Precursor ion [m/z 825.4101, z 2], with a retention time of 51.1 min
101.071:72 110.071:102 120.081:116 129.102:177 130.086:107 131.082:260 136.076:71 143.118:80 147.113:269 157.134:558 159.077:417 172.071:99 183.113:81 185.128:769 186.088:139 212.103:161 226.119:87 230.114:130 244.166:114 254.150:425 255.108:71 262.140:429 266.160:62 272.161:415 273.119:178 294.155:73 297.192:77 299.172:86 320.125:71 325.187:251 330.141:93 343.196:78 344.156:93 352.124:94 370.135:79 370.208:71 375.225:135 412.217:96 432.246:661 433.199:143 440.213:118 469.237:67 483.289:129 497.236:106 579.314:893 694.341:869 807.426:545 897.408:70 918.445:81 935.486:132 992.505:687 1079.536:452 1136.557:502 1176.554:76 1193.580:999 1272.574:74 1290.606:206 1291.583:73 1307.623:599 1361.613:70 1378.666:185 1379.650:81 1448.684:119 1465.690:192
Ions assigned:
imm. Q: 101.07
imm. F: 120.08
y1-H2O: 129.10
y1-NH3: 130.09
AS-CO internal: 131.08
y1: 147.11
a2: 157.13
AS internal: 159.08
NG internal: 172.07
b2: 185.13
AN internal: 186.09
ASA-H2O internal: 212.10
ASA internal: 230.11
a3: 244.17
b3-H2O: 254.15
SAN-H2O internal: 255.11
y2: 262.14
b3: 272.16
SAN internal: 273.12
GQI internal: 299.17
DFG internal: 320.13
b4-H2O: 325.19
SANG internal: 330.14
b4: 343.20
ASAN internal: 344.16
y3: 375.23
y4: 432.25
b5-NH3: 440.21
b6-NH3: 497.24
y5: 579.31
y6: 694.34
y7: 807.43
y8: 935.49
y9: 992.51
y10: 1079.54
y11: 1136.56
y12-NH3: 1176.55
y12: 1193.58
y13-NH3: 1290.61
y13: 1307.62
y14: 1378.67
y15: 1465.69
Top candidate: IASANGGSGQIDFGLDK
Match probability: 99%
Explained intensity: 87%; Backbone bonds with an ion: 15 of 16; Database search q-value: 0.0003

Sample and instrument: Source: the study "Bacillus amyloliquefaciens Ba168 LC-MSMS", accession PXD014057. The sample under study is from Bacillus amyloliquefaciens. Sample details: strain: Ba168 (CGMCC 6462); material: culture supernatant proteins; medium: inorganic nitrogen medium (glucose, ammonium sulfate); time: 72 h; extract: ammonium sulfate precipitate, tryptic digest. The peptides come from proteins digested with trypsin. Instrument: Q Exactive.